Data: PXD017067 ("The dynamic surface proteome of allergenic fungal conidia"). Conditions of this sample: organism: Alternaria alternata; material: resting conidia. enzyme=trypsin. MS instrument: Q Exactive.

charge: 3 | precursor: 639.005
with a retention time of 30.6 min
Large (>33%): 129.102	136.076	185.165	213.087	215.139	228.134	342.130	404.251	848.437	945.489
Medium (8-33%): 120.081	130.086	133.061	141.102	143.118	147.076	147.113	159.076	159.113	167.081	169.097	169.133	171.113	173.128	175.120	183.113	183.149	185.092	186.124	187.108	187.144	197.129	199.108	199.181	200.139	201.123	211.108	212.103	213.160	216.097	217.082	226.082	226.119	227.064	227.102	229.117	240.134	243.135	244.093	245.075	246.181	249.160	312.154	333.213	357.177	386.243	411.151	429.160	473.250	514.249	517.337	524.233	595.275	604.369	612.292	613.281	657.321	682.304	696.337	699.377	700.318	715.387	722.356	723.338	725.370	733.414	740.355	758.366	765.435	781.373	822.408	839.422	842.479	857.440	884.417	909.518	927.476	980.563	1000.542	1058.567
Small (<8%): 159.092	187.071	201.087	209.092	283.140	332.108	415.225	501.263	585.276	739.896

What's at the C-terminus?
Lysine, i.e. K.

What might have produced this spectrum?
LNEDGKTVIPDESIASVK
Reliability: secure

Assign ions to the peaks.
129.102 [y1-H2O]; 130.086 [y1-NH3]; 147.113 [y1]; 200.139 [a2]; 211.108 [b2-NH3]; 228.134 [b2]; 246.181 [y2]; 332.108 [internal-DES]; 333.213 [y3]; 342.130 [internal-PDE]; 357.177 [b3]; 386.243 [y4-H2O]; 404.251 [y4]; 429.160 [internal-PDES]; 473.250 [y9^2+]; 517.337 [y5]; 604.369 [y6]; 613.281 [internal-PDESIA]; 657.321 [b6]; 733.414 [y7]; 740.355 [b7-H2O]; 758.366 [b7]; 839.422 [b8-H2O]; 848.437 [y8]; 857.440 [b8]; 927.476 [y9-H2O]; 945.489 [y9]; 1058.567 [y10]